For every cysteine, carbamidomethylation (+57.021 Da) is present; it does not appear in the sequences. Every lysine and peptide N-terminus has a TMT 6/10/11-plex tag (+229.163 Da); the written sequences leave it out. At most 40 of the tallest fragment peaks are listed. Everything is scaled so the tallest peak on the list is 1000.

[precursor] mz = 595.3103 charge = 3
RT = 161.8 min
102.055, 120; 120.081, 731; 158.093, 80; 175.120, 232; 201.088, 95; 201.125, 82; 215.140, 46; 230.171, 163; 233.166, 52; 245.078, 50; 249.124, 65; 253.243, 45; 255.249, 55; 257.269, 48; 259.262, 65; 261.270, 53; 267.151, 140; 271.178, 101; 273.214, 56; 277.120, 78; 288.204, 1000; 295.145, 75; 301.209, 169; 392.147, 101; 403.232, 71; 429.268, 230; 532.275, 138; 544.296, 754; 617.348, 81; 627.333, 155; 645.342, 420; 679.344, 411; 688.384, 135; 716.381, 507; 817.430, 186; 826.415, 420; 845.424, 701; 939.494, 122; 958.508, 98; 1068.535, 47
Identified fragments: immonium E = 102.055 | immonium F = 120.081 | y(1)-NH3 = 158.093 | y(1) = 175.120 | internal-AE = 201.088 | tag ion = 230.171 | internal-ED = 245.078 | internal-FE-CO = 249.124 | internal-FF-CO = 267.151 | y(2)-NH3 = 271.178 | a(1) = 273.214 | internal-FE = 277.120 | y(2) = 288.204 | internal-FF = 295.145 | b(1) = 301.209 | internal-FED = 392.147 | y(3) = 403.232 | b(2) = 429.268 | y(4) = 532.275 | b(3) = 544.296 | a(4) = 617.348 | b(4)-H2O = 627.333 | b(4) = 645.342 | y(5) = 679.344 | a(5) = 688.384 | b(5) = 716.381 | a(6) = 817.430 | y(6) = 826.415 | b(6) = 845.424 | y(7) = 939.494 | b(7) = 958.508 | y(8) = 1068.535
Best candidate: AQDTAELFFEDIR - 90%
Chemical formula: C77[13C]4H123N18[15N]O26
Calculated monoisotopic mass: 1782.8991 Da
Precursor error: +5.6 ppm
Share of listed intensity explained: 95%
Backbone bonds with an ion: 12 of 12
Protein: Long-chain-acyl-CoA dehydrogenase (MGAL_10B011038, A0A8B6FHR5)

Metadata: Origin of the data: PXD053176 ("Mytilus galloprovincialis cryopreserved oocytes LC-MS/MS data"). The sample under study is from Mytilus galloprovincialis. Sample details: material: oocytes; multiplexed conditions: seawater control, DMSO 1.5 M, ethylene glycol 1.5 M, each cryoprotectant with flash freezing or monitored slow freezing; fraction: 3. Digest: trypsin. Mass spectrometer used: LTQ Orbitrap Elite.